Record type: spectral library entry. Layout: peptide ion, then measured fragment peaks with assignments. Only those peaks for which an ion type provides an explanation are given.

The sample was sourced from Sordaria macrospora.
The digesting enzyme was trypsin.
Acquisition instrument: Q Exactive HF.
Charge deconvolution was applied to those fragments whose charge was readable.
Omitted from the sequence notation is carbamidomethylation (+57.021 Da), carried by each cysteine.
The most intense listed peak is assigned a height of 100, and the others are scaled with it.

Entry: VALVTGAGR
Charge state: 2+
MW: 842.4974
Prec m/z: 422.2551
Peak,MZ,height,Annotation
1,72.0815,49,imm. V
2,86.0971,82,imm. L/I
3,143.1181,37,a2
4,157.1340,18,internal AL-CO
5,158.0935,2,y1-NH3
6,171.1131,67,b2
7,173.1286,9,internal VT-CO
8,175.1191,9,y1
9,185.1288,21,internal AL
10,185.1650,26,internal LV-CO
11,201.1238,5,internal VT
12,213.1605,10,internal LV
13,215.1136,4,y2-NH3
14,284.1972,34,b3
15,303.1769,2,y3
16,343.1729,2,y4-NH3
17,360.1989,27,y4
18,444.2199,4,y5-NH3
19,461.2473,100,y5
20,542.3054,4,y6-H2O
21,560.3152,51,y6
22,655.3861,3,y7-H2O
23,673.3991,41,y7
24,744.4391,14,y8
$$$$
Certainty: 99%

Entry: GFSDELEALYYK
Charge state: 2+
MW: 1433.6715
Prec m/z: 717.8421
Peak,MZ,height,Annotation
1,102.0557,6,imm. E
2,120.0813,75,imm. F
3,129.1027,20,y1-H2O
4,130.0867,14,y1-NH3
5,136.0761,30,imm. Y
6,147.1132,26,y1
7,177.1027,100,a2
8,203.0669,13,internal SD
9,205.0977,36,b2
10,215.1393,9,internal EL-CO
11,243.1340,6,internal EL
12,292.1294,8,b3
13,310.1767,35,y2
14,314.1712,10,internal LEA
15,332.1092,13,internal SDE
16,473.2407,37,y3
17,586.3288,11,y4
18,657.3636,24,y5
19,786.4022,29,y6
20,899.4918,23,y7
21,1028.5333,12,y8
22,1143.5594,11,y9
23,1230.5927,21,y10
$$$$
Certainty: 99%

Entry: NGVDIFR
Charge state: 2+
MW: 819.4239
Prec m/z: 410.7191
Peak,MZ,height,Annotation
1,72.0816,39,imm. V
2,86.0969,11,imm. L/I
3,87.0560,24,a1
4,88.0400,26,imm. D
5,120.0810,6,imm. F
6,129.1027,10,internal GV-CO
7,144.0771,19,a2
8,155.0449,2,b2-NH3
9,157.0972,2,internal GV
10,158.0928,3,y1-NH3
11,172.0720,46,b2
12,175.1193,27,y1
13,201.1234,6,internal DI-CO
14,229.1190,2,internal DI
15,253.1300,2,b3-H2O
16,254.1131,10,b3-NH3
17,271.1402,13,b3
18,322.1876,35,y2
19,435.2713,43,y3
20,532.2870,1,y4-H2O
21,533.2743,4,y4-NH3
22,550.2995,100,y4
23,649.3632,15,y5
24,706.3895,15,y6
$$$$
Certainty: 99%

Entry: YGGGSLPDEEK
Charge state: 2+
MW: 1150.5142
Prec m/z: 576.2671
Peak,MZ,height,Annotation
1,84.0816,6,imm. K-NH3
2,86.0972,14,imm. L/I
3,129.1025,12,y1-H2O
4,136.0760,100,imm. Y
5,147.1132,10,y1
6,193.0975,13,a2
7,221.0926,23,b2
8,471.1717,8,internal PDEE
9,617.2787,54,y5
10,730.3593,9,y6
11,931.4363,11,y9
12,988.4618,25,y10
$$$$
Certainty: 99%

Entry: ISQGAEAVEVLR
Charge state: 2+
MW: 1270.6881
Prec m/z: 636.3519
Peak,MZ,height,Annotation
1,101.0716,30,imm. Q
2,102.0556,6,imm. E
3,173.1288,15,a2
4,175.1194,19,y1
5,183.1133,4,b2-H2O
6,186.0876,6,internal QG
7,201.0880,6,internal AE
8,201.1237,11,b2
9,216.0981,19,internal SQ
10,273.1195,9,internal SQG
11,288.2039,9,y2
12,311.1716,8,b3-H2O
13,344.1563,7,internal SQGA
14,387.2710,13,y3
15,516.3155,26,y4
16,615.3860,29,y5
17,686.4207,45,y6
18,797.4459,5,y7-H2O
19,815.4648,45,y7
20,886.5014,23,y8
21,943.5222,100,y9
22,1053.5717,50,y10-H2O
23,1054.5594,7,y10-NH3
24,1071.5835,12,y10
25,1158.6121,19,y11
$$$$
Certainty: 99%